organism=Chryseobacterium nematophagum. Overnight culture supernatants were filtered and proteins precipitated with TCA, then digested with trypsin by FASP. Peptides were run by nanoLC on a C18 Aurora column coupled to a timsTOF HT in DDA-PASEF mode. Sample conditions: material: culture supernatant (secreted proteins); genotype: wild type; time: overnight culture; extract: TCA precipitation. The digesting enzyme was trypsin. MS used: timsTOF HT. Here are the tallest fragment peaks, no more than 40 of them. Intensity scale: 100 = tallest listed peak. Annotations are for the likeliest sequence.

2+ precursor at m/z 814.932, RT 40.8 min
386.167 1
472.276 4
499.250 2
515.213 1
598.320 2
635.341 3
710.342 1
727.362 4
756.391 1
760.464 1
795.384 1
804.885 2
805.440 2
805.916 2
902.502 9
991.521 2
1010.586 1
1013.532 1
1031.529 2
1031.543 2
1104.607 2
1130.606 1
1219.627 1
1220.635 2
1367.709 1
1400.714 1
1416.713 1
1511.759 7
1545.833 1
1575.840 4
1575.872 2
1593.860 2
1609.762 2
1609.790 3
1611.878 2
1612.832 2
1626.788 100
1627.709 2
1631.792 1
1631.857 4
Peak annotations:
y4: 472.276
y5: 635.341
y7: 805.440
y8: 902.502
y9: 1031.543
y10: 1130.606
y13: 1416.713
b5: 499.250
b6: 598.320
b7: 727.362
b13: 1367.709
y9-H2O: 1013.532
b7-NH3: 710.342
precursor-H2O++: 805.916
Possible identities:
  LVGDNVEPGIYPIDK, probability 99%
Mods: none
Molecular formula: C74H117N17O24
Source protein: Translation initiation factor IF-3 (infC, A0A3M7LF13)
Measured neutral mass: 1627.849 Da
Order not fixed by the main ion series: L1-V2, G3-N5, G9-I10, P12-I13, D14-K15